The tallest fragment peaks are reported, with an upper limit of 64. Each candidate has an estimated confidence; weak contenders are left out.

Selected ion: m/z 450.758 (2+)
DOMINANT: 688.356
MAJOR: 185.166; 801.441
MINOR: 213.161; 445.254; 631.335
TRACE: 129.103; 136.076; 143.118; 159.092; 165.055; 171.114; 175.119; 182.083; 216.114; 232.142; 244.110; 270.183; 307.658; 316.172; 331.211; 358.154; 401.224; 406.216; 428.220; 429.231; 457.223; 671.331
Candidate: VLGWNVGR (0.99)
Formula: C41H65N13O10 | Monoisotopic mass: 899.4977 Da | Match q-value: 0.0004 | Observed mass: 899.501 Da
Fragment annotation: y1+ 175.12; y2+ 232.14; y3+ 331.21; y4+ 445.25; y5+ 631.34; y5++ 316.17; y6+ 688.36; y7+ 801.44; y7++ 401.22; b2+ 213.16; b3+ 270.18; y5-NH3++ 307.66; y6-NH3+ 671.33; a2+ 185.17; int(LG-CO) 143.12; int(LG) 171.11; int(GW-CO) 216.11; int(GW) 244.11; int(GWN) 358.15; int(GWNV) 457.22; imm(W) 159.09

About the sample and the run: Source species: Desulfofundulus sp. TPOSR. Recorded for this sample: strain: TPOSR (DSM 110707); genome: GCF_011393055.1; material: cells; treatment: methanol (20 mM) as electron donor; time: mid-exponential phase. The digest was prepared with trypsin. Spectra were acquired by HCD fragmentation; the instrument was Orbitrap Exploris 480.